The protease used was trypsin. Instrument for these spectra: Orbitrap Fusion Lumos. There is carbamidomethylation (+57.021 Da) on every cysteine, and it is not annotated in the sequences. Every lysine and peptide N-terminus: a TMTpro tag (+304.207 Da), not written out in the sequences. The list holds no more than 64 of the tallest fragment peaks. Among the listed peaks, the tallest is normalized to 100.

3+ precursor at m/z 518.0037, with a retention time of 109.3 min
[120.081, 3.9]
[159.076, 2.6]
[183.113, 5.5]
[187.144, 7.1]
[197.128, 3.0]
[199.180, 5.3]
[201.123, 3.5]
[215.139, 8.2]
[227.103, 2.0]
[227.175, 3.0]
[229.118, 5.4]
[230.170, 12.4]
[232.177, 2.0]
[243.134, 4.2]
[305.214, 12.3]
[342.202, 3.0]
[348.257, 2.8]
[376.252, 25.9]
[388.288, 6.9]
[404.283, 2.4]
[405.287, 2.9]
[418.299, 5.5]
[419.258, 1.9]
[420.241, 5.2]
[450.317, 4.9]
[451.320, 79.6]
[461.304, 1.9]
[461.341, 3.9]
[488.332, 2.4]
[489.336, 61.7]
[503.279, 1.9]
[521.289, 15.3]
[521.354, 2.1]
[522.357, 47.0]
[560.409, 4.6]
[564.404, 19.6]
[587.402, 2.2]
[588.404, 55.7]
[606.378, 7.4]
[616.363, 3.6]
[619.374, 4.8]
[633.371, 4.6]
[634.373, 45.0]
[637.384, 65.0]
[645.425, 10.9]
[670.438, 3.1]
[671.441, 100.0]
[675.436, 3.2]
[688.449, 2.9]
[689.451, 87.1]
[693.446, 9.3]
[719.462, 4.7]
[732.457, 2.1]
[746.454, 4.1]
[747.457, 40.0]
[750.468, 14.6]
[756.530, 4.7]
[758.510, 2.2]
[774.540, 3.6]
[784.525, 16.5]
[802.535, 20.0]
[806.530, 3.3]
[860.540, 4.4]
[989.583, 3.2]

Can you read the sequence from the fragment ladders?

The precursor has m/z 518.0037 and charge 3+, which gives a neutral mass of 1550.989 Da.

y series, read from the C-terminus, starting from water plus a proton (19.018):
y1 451.320: +432.302 = K(+304.21)
y2 522.357: +71.037 = A
y3 637.384: +115.027 = D
y4 750.468: +113.084 = L/I
Delta (MH+ - last y): 801.53 = an open gap

b series read N-terminus first; origin at a proton (1.007):
b1 376.252: +375.245 = A with the terminal +304.21
b2 489.336: +113.084 = L/I
b3 588.404: +99.068 = V
b4 689.451: +101.047 = T
b5 802.535: +113.084 = L/I

Answer: the peptide is ALVTLLDAK, with calculated mass 1550.989 Da. The ladders do not distinguish L from I.

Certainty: high, 99%
Assignments:
* 183.11 = internal VT-H2O
* 187.14 = internal TL-CO
* 197.13 = internal TL-H2O
* 199.18 = internal LL-CO
* 201.12 = internal VT
* 215.14 = internal TL
* 227.18 = internal LL
* 229.12 = internal LD
* 305.21 = cleaved tag
* 342.20 = internal LLD
* 348.26 = a1
* 376.25 = b1
* 451.32 = y1
* 461.34 = a2
* 489.34 = b2
* 522.36 = y2
* 560.41 = a3
* 588.40 = b3
* 619.37 = y3-H2O
* 637.38 = y3
* 671.44 = b4-H2O
* 689.45 = b4
* 732.46 = y4-H2O
* 750.47 = y4
* 774.54 = a5
* 784.53 = b5-H2O
* 802.54 = b5